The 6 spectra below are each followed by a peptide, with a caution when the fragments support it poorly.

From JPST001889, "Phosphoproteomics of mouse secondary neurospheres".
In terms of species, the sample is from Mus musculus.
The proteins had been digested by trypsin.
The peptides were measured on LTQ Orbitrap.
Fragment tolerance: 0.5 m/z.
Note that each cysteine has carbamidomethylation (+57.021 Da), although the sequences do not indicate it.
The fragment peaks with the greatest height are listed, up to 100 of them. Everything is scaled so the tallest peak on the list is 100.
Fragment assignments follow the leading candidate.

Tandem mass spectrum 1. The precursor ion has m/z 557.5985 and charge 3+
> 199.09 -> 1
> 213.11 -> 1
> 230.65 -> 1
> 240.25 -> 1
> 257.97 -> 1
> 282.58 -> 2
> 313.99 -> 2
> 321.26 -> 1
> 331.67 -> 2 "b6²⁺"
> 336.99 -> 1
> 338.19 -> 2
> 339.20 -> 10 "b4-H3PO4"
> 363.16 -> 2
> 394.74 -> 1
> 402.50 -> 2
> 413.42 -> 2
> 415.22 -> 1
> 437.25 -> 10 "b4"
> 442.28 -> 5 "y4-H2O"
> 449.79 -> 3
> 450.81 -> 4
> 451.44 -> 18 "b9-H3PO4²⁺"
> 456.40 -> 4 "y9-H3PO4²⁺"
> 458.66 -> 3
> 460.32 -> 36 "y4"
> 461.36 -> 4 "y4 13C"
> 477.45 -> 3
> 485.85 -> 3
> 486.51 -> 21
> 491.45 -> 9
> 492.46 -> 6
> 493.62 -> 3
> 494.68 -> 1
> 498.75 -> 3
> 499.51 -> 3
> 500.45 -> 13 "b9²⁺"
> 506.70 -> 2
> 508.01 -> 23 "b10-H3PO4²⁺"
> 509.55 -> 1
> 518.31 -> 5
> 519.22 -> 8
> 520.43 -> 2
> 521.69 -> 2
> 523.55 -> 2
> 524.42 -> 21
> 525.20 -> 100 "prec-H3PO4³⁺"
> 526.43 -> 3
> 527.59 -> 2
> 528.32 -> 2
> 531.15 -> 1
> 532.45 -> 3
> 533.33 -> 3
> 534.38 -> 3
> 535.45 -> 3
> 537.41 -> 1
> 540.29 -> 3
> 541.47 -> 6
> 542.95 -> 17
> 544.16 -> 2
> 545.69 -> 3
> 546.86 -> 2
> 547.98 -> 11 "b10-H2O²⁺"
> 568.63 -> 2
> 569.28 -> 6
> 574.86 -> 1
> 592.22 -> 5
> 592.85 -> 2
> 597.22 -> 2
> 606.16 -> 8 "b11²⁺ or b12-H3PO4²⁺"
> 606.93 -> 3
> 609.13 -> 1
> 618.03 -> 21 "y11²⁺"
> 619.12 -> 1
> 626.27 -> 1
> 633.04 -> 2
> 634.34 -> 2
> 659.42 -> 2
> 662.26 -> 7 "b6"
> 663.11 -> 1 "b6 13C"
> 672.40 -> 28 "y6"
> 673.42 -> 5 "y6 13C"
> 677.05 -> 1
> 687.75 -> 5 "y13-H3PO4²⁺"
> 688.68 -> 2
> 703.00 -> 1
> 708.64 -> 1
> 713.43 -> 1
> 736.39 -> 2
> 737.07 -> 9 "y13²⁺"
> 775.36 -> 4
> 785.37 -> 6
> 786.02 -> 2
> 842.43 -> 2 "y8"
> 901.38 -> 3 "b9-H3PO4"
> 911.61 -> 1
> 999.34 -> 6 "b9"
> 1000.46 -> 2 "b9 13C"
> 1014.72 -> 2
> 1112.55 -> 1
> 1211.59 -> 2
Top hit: TPGT[+79.9663]PKS[+79.9663]GILVPSEK, secure, 98%
Elemental formula: C67H117N17O28P2; Matched intensity: 58%

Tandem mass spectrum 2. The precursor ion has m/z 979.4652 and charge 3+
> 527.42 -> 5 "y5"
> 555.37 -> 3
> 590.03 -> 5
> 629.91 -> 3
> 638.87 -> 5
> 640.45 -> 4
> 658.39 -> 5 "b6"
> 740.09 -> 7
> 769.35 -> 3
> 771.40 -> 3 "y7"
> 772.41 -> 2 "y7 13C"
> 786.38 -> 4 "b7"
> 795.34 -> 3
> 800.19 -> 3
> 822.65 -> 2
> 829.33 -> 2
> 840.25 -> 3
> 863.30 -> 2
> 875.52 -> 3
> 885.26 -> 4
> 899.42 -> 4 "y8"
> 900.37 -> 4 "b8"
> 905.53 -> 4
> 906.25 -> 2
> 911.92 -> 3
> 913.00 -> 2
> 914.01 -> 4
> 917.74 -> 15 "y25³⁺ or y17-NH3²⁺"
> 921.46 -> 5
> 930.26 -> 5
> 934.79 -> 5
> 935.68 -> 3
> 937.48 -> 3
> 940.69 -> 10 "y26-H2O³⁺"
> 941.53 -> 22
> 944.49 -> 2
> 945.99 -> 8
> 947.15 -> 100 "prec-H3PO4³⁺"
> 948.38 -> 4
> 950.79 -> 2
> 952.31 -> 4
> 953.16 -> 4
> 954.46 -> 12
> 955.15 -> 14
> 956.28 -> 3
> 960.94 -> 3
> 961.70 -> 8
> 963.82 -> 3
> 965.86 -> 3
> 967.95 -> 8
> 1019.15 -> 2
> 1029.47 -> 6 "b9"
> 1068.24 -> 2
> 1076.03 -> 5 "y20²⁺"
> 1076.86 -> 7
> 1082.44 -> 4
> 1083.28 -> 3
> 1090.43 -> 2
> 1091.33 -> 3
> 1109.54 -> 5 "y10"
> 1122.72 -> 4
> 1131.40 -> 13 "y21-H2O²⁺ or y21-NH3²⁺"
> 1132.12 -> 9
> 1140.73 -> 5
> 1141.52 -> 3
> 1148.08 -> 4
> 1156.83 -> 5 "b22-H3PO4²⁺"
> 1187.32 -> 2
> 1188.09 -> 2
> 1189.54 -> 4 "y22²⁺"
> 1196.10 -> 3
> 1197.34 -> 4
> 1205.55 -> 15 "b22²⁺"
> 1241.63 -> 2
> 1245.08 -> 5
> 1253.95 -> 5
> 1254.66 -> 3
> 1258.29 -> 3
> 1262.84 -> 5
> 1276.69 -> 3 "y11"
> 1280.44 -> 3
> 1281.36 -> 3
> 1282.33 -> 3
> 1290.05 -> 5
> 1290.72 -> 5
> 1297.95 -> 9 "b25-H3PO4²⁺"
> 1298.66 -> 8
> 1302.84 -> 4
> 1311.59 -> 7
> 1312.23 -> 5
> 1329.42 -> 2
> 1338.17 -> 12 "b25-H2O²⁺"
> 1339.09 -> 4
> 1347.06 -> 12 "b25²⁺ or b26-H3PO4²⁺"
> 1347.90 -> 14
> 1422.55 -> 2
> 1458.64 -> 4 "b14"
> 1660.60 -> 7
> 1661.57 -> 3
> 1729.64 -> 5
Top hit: VSKDEVQNEGTAAESDS[+79.9663]PLKEDGLLPK, secure, 99%
Elemental formula: C120H199N32O51P; Matched intensity: 41%

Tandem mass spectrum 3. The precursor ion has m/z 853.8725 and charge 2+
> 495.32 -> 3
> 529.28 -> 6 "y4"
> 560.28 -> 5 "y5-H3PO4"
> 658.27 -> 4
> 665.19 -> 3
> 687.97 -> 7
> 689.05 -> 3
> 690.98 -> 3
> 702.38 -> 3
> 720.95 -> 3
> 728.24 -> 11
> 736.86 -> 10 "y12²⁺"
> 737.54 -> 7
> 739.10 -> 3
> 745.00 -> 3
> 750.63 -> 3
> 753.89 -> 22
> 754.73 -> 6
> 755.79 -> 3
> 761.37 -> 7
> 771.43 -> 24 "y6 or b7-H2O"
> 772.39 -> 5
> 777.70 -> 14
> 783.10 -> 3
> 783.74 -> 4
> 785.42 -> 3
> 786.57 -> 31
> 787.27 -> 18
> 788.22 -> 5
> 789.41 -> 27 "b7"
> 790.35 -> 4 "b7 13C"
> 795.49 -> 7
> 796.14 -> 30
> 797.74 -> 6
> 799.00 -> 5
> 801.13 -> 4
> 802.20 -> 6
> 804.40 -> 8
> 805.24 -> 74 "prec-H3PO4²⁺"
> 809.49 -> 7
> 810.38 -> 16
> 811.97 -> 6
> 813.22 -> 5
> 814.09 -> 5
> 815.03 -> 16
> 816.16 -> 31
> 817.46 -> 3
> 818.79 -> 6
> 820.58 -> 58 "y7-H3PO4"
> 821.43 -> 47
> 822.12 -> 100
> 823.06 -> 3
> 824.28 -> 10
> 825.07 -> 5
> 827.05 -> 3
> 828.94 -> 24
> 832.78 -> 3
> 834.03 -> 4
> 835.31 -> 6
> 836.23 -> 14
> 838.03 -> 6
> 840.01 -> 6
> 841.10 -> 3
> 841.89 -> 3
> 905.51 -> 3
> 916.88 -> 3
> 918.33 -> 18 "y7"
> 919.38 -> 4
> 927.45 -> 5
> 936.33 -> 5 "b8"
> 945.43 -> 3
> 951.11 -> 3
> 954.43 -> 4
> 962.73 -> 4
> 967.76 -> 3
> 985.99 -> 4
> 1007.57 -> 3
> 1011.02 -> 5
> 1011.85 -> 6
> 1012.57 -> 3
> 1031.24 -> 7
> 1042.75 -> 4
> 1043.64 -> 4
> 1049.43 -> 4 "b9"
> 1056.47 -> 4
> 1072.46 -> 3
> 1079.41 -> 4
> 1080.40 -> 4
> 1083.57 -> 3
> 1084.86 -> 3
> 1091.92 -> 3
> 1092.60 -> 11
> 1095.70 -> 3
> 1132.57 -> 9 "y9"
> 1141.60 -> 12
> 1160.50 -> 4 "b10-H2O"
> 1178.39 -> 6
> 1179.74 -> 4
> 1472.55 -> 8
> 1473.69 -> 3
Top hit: M[+15.9949]SPNETLFLES[+79.9663]TNK, favoured, 65% / M[+15.9949]SPNETLFLEST[+79.9663]NK, outside chance, 35%
Positional isomers that this scan does not fully resolve.

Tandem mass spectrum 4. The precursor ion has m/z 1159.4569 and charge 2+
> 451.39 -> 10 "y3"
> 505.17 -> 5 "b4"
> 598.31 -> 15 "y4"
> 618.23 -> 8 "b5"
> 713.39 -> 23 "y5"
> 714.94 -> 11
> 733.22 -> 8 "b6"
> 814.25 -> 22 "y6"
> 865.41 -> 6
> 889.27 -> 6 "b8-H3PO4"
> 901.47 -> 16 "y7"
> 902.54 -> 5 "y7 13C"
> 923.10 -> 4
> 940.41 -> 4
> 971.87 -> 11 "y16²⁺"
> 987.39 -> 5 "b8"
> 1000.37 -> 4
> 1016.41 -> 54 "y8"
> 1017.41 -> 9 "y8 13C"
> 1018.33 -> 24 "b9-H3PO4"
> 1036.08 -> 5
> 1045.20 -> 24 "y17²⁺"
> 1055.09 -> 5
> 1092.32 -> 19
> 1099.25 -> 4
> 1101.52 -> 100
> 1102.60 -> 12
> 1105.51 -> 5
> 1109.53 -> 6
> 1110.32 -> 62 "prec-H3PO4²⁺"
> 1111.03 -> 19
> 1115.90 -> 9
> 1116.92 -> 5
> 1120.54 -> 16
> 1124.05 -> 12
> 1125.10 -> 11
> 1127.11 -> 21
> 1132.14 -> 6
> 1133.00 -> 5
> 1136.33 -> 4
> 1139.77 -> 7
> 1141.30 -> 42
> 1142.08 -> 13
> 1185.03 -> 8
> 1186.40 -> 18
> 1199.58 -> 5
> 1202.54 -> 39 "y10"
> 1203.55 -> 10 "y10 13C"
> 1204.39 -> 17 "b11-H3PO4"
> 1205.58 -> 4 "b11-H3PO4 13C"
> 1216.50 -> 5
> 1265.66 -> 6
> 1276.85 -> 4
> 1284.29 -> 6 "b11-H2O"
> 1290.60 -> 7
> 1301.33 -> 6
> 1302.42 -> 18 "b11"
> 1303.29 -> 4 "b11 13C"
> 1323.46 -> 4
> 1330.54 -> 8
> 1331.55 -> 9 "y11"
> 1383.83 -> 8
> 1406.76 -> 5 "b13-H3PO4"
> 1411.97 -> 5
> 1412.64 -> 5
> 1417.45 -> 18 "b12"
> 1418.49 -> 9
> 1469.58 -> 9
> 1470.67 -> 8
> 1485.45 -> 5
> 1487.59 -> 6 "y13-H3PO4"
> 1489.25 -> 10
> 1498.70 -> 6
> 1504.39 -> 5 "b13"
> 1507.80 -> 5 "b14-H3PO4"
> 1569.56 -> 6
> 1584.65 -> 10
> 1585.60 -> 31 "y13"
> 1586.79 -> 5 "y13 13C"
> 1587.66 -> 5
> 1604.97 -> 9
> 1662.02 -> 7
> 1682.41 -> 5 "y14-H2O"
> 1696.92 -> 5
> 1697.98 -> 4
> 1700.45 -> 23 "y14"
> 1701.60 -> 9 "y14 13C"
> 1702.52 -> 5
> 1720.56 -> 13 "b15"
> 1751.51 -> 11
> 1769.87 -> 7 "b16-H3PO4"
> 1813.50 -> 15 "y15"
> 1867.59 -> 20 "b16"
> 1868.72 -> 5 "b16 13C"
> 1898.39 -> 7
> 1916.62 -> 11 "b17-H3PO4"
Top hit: DLFELDS[+79.9663]SEGEDSTDFFER, favoured, 65% / DLFELDSS[+79.9663]EGEDSTDFFER, outside chance, 35%
Positional isomers that this scan does not fully resolve.

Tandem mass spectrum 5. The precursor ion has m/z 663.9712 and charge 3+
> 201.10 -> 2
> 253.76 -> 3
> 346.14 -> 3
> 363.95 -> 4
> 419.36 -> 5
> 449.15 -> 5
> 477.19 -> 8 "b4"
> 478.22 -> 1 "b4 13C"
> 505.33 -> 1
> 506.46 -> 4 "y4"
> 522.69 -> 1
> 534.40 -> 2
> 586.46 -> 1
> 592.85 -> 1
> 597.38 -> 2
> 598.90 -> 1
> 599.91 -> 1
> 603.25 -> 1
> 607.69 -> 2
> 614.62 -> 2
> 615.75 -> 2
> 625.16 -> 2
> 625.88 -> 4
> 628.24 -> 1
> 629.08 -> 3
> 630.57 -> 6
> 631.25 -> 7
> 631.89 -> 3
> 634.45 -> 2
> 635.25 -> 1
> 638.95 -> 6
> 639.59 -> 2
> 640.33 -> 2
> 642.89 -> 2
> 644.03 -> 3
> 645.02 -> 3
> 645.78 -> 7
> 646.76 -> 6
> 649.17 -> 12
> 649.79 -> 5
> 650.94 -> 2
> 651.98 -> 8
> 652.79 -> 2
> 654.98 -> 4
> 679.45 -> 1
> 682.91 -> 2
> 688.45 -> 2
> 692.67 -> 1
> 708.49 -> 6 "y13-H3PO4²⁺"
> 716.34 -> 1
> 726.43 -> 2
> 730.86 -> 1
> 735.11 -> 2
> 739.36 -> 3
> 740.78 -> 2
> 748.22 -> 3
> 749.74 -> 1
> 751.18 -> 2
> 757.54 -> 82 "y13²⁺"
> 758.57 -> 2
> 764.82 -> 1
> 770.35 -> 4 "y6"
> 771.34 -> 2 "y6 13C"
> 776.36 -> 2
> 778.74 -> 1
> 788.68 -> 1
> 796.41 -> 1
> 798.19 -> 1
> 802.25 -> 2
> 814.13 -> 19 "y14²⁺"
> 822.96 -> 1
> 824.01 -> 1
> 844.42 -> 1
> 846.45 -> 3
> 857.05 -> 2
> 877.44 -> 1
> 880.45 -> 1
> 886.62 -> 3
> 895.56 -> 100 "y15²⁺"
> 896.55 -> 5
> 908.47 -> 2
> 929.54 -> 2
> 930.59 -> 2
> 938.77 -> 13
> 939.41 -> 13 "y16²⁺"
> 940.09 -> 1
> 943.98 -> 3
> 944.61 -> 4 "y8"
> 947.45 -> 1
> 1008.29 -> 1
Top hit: ISYIPDEEVSSPS[+79.9663]PPHR, probable, 90% / ISYIPDEEVSS[+79.9663]PSPPHR, outside chance, 5%
Positional isomers that this scan does not fully resolve.
Elemental formula: C84H129N22O32P; Matched intensity: 53%

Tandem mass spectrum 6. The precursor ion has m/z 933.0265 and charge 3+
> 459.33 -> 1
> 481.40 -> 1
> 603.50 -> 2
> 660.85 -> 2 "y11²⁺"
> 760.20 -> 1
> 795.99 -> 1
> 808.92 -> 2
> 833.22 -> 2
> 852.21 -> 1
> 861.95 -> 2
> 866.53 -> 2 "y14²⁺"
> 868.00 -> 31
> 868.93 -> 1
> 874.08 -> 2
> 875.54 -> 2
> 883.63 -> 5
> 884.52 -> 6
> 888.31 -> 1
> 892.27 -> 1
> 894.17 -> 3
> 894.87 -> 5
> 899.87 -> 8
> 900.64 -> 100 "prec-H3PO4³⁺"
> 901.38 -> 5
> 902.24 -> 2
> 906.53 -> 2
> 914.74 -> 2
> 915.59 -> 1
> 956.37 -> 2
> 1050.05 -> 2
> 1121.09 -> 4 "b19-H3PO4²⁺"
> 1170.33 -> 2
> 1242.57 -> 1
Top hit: ALEKQEAES[+79.9663]DS[+79.9663]EDEDEEEDVGKR, probable, 90%
Elemental formula: C104H167N29O57P2; Matched intensity: 53%